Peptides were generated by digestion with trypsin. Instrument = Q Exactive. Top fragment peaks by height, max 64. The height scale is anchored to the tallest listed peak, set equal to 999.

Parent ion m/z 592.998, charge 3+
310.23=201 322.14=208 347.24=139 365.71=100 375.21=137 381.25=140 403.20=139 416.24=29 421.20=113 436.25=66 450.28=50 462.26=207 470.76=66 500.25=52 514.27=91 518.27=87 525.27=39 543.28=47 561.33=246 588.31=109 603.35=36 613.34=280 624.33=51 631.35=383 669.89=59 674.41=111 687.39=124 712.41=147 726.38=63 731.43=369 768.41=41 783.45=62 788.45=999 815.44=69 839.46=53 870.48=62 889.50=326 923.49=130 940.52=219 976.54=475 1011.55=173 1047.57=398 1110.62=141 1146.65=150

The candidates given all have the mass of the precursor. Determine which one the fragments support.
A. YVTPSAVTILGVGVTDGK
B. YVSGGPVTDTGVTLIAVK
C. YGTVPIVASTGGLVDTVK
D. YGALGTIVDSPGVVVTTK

The answer is YGTVPIVASTGGLVDTVK, option C.

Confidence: almost certain
Peak identities:
322.14 b3+
403.20 b4-H2O+
421.20 b4+
436.25 y9-H2O++
462.26 y4+
500.25 b5-H2O+
518.27 b5+
561.33 y5+
603.35 a6+
613.34 b6-H2O+
631.35 b6+
669.89 y14-H2O++
674.41 y6+
712.41 b7-H2O+
731.43 y7+
783.45 b8-H2O+
788.45 y8+
870.48 b9-H2O+
889.50 y9+
976.54 y10+
1047.57 y11+
1146.65 y12+